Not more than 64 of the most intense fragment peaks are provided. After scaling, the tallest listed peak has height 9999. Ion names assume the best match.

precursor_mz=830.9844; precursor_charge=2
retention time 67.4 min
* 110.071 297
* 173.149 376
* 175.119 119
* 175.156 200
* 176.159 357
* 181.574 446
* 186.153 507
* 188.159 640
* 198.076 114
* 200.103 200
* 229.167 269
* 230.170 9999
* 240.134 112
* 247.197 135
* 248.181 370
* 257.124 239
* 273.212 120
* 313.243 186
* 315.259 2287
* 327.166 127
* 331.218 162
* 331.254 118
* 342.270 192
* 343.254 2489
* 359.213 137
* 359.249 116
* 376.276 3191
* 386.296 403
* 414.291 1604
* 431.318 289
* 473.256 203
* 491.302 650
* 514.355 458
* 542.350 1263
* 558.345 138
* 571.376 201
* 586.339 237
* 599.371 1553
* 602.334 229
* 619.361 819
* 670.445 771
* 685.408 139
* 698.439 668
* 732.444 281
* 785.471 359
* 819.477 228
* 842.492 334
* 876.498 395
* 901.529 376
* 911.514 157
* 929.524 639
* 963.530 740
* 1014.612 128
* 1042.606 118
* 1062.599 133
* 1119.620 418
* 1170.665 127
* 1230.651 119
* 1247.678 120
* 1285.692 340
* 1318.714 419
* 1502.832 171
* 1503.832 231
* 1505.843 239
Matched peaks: 200.10 is int(AQ) | 230.17 is whole tag | 257.12 is int(AQG) | 315.26 is a1+ | 343.25 is b1+ | 359.25 is y1-NH3+ | 376.28 is y1+ | 386.30 is a2+ | 414.29 is b2+ | 491.30 is y2+ | 514.36 is a3+ | 542.35 is b3+ | 571.38 is a4+ | 599.37 is b4+ | 602.33 is y3-NH3+ | 619.36 is y3+ | 670.45 is a5+ | 698.44 is b5+ | 732.44 is y4+ | 785.47 is b6+ | 819.48 is y5+ | 842.49 is b7+ | 876.50 is y6+ | 901.53 is a8+ | 911.51 is b8-H2O+ | 929.52 is b8+ | 963.53 is y7+ | 1014.61 is a9+ | 1042.61 is b9+ | 1062.60 is y8+ | 1119.62 is y9+ | 1170.67 is b10+ | 1230.65 is y10-NH3+ | 1247.68 is y10+ | 1285.69 is b11+ | 1318.71 is y11+
Match: [TMT6plex]-IAQGVSGSIQDK[TMT6plex]
Confidence: almost certain, 99%
Could also be: none
Formula: C66[13C]8H127N17[15N]2O23 | Intensity explained: 83% | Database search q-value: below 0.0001 | Protein's organism: Mus musculus | Residues whose order the peaks leave open: none

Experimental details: This sample is of Mus musculus origin. Recorded for this sample: strain: C57BL/6J background; material: hippocampus; time: postnatal day 20; extract: total proteome (phospho-enrichment flow-through), high-pH reversed-phase fraction; tmt mix: 5 control and 5 Ndr1/2 double knockout hippocampi; fraction: high-pH fraction 4. Proteins were cut into peptides with trypsin. Data were collected with HCD fragmentation on Orbitrap Eclipse.